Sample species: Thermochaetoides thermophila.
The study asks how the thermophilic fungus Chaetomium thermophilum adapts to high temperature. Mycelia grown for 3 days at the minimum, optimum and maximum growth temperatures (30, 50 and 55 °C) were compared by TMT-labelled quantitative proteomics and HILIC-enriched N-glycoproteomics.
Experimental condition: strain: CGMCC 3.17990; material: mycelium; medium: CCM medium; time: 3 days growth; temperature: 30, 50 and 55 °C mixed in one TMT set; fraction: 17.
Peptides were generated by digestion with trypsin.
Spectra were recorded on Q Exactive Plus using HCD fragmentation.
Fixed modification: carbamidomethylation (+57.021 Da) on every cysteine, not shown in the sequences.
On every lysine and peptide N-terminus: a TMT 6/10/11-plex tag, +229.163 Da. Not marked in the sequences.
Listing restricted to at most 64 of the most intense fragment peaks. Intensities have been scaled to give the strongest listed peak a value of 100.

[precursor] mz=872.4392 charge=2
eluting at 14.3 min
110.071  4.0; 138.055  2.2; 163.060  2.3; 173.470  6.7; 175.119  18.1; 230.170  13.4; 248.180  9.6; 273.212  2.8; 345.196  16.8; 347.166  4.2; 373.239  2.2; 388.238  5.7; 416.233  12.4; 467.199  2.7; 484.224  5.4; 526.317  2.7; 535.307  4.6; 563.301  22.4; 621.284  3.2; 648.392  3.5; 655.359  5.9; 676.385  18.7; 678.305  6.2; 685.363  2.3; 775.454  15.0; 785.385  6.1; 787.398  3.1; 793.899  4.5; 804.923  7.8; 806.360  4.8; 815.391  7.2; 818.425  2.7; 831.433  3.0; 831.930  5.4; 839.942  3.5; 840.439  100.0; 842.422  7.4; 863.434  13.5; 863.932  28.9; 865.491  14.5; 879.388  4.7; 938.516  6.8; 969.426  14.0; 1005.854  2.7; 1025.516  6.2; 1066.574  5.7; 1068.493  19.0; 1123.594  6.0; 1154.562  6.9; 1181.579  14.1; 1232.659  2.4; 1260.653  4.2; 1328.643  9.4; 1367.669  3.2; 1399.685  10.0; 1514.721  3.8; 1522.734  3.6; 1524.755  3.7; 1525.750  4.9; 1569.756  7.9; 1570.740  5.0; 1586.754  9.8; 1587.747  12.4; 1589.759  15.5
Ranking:
1. DAFIVYQGHHGDR [0.99]
Modified residues: only the fixed ones
Molecular formula: C75[13C]4H115N22[15N]O22
Calculated monoisotopic mass: 1742.8692 Da
Explained intensity: 53%
Bonds covered: 11 of 12
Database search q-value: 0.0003
Protein match: NADH-ubiquinone oxidoreductase 78 kDa subunit, mitochondrial (CTHT_0005960, G0RYA1)
Protein positions: 573-585
Taxon: Chaetomium thermophilum
Precursor neutral mass: 1742.864 Da
Stretches of unproven order: G11-D12
What each peak is: 110.071: immonium H, 175.119: y1, 230.170: tag ion, 345.196: b1, 347.166: y3, 388.238: a2, 416.233: b2, 467.199: y4-17, 484.224: y4, 535.307: a3, 563.301: b3, 621.284: y5, 648.392: a4, 676.385: b4, 678.305: y6, 775.454: b5, 785.385: b12(2+), 806.360: y7, 863.434: precursor-18(2+), 863.932: precursor-17(2+), 938.516: b6, 969.426: y8, 1066.574: b7, 1068.493: y9, 1123.594: b8, 1181.579: y10, 1232.659: a9, 1260.653: b9, 1328.643: y11, 1399.685: y12, 1569.756: b12